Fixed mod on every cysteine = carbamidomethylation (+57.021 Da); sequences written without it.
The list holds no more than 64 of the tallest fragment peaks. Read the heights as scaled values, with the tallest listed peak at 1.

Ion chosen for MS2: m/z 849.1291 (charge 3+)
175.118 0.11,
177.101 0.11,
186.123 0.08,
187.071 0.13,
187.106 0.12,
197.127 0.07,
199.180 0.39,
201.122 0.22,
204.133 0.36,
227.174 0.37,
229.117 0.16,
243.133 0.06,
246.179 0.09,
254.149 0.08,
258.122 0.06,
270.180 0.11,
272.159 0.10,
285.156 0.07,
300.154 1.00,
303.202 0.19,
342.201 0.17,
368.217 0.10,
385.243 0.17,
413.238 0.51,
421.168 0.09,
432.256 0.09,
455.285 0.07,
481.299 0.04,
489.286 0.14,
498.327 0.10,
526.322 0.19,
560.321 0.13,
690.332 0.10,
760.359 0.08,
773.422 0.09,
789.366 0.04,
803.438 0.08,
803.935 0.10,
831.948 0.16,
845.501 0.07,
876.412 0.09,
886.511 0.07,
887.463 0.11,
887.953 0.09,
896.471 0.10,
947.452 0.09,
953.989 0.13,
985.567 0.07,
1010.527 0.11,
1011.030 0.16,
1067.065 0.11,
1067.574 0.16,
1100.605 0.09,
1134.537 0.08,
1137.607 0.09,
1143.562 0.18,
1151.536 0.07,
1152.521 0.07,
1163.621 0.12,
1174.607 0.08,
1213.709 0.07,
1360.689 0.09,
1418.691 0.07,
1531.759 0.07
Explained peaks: none
Candidate: not identified

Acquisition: The sample is from Phaeodactylum tricornutum. Enzyme: trypsin. The mass spectrometer was Q Exactive Plus.